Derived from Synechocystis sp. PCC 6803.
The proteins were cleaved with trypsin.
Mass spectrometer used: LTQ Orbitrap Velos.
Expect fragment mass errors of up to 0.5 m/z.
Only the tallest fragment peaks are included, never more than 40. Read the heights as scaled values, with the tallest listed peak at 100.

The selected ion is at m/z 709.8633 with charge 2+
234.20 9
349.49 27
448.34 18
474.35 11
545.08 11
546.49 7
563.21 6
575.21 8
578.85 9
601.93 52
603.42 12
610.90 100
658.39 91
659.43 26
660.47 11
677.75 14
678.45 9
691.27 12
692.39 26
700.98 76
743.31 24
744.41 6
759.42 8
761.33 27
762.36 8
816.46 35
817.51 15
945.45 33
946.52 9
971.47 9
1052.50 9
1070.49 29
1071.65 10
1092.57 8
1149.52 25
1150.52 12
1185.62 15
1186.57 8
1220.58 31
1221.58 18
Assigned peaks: y2+ +SK (234.20); y4+ +VD (448.34); y6+ +PL (658.39); y7+ +T (759.42); y8+ +G (816.46); y9+ +E (945.45); y10+ +M(ox) (1092.57); y11+ +G (1149.52); y12+ +A (1220.58); y12++ (610.90); b5+ (474.35); b6+ +E (603.42); b8+ +GT (761.33); b10+ +PL (971.47); b11+ +V (1070.49); b12+ +D (1185.62); y12-H2O++ (601.93); b8-H2O+ (743.31); b11-H2O+ (1052.50); a6+ or y11++ (575.21); prec-H2O++ (700.98); y6+ iso1 (659.43); b8-H2O+ iso1 (744.41); b8+ iso1 (762.36); y8+ iso1 (817.51); y9+ iso1 (946.52); b11+ iso1 (1071.65); y11+ iso1 (1150.52); b12+ iso1 (1186.57); y12+ iso1 (1221.58)
Matches:
  VVAGM(ox)EGTPLVDSK - near certain
Mods: oxidation on M5 | Molecular formula: C60H103N15O22S | Precursor mass error: -0.2 ppm | Matched intensity: 85% | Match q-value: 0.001 | Precursor neutral mass: 1417.712 Da